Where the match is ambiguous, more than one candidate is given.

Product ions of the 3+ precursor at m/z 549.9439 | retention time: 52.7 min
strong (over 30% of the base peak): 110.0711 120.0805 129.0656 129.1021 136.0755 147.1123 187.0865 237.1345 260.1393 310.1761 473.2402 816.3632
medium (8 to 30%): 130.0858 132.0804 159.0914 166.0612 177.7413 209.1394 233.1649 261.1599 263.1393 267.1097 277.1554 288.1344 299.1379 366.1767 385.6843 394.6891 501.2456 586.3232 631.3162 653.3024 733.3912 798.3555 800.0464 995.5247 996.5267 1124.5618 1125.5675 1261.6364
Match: TWVHEYVFLYYK, probability 99%
Modified residues: none
Molecular formula: C84H110N16O19
Error: -2.1 ppm
Matched intensity: 83%
Backbone bonds with an ion: 10 of 11
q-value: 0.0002
Neutral mass: 1646.810 Da
Annotated peaks:
147.11  y1
310.18  y2
473.24  y3
586.32  y4
733.39  y5
995.52  y7
1124.56  y8
1261.64  y9
631.32  y9^2
288.13  b2
653.30  b5
816.36  b6
129.10  y1-H2O
130.09  y1-NH3
798.36  b6-H2O
260.14  a2
209.14  int VH-CO
233.16  int FL-CO
237.13  int VH
261.16  int FL
263.14  int YV
267.11  int HE
277.16  int LY
366.18  int VHE
110.07  Imm-H
120.08  Imm-F
136.08  Imm-Y
159.09  Imm-W
1125.57  y8 M+1

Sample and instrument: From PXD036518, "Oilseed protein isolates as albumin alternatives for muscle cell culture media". Sample details: organism: Glycine max; material: soybean protein isolate; extract: alkaline extraction, acid precipitation, soluble at pH 7.2, ultrafiltration 3 kDa. Proteins were subjected to digestion with trypsin. Spectra were recorded on Orbitrap Exploris 480 using HCD fragmentation.